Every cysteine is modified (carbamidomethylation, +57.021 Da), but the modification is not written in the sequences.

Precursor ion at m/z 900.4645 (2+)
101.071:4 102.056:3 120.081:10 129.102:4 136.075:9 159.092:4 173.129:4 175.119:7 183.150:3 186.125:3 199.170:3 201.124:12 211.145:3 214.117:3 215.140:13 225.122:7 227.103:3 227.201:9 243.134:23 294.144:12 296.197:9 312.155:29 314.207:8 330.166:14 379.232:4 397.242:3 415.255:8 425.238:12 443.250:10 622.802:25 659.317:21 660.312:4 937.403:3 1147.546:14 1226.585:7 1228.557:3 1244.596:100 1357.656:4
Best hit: ELSLLPPLYDYSAYR (99%)
Mods: none | Theoretical neutral mass: 1798.9142 Da | Precursor error: +0.2 ppm
Explained peaks: [(102.056, "a_1"), (136.075, "Imm-Y"), (173.129, "LS-CO internal"), (175.119, "y_1"), (183.150, "LP-CO internal"), (201.124, "LS internal"), (211.145, "LP internal"), (215.140, "a_2"), (225.122, "b_2-H2O"), (243.134, "b_2"), (296.197, "LSL-H2O internal"), (312.155, "b_3-H2O"), (314.207, "LSL internal"), (330.166, "b_3"), (415.255, "a_4"), (425.238, "b_4-H2O"), (443.250, "b_4"), (622.802, "y_10²⁺"), (659.317, "y_5"), (937.403, "y_7"), (1147.546, "y_9"), (1226.585, "y_10-H2O"), (1244.596, "y_10")]

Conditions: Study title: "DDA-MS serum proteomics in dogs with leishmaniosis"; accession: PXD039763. The sample was taken from Canis lupus familiaris. Conditions of this sample: material: serum; extract: SCX elution 100 mM NH4HCO3. Cleavage enzyme: trypsin. Spectrometer: Q Exactive.